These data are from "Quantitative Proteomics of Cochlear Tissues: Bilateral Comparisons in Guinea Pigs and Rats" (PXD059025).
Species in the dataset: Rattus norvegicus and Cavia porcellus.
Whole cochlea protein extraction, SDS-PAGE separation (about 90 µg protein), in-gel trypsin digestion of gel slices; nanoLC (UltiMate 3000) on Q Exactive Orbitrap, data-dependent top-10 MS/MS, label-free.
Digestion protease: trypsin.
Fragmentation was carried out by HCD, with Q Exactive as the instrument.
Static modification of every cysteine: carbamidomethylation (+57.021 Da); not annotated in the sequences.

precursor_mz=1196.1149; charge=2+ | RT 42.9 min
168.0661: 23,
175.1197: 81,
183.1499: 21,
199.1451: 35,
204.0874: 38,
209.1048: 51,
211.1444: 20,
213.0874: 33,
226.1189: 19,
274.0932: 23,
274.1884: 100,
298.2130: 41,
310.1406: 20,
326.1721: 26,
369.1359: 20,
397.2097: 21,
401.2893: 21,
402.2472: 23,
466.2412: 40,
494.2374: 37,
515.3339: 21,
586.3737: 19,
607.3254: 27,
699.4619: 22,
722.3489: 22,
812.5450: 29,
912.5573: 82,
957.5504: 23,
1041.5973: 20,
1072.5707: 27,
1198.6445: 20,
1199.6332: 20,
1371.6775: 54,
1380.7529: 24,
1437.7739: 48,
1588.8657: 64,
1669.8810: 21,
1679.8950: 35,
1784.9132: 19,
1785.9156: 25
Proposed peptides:
  VADAHLDTMGPATVYYLALDVR, probability 90%
Modifications: none
Precursor error: +8.9 ppm
Organism: Cavia porcellus
Measured neutral mass: 2390.215 Da
Order not shown by the fragments: V1-H5, T8-M9, P11-D20
Ions assigned: 175.1197 y1 | 226.1189 int(GPA) | 274.1884 y2 | 298.2130 int(LAL) | 466.2412 a5 | 494.2374 b5 | 607.3254 b6 | 722.3489 b7 | 1380.7529 y12 | 1437.7739 y13 | 1669.8810 y15 | 1784.9132 y16 | 1785.9156 y16 iso1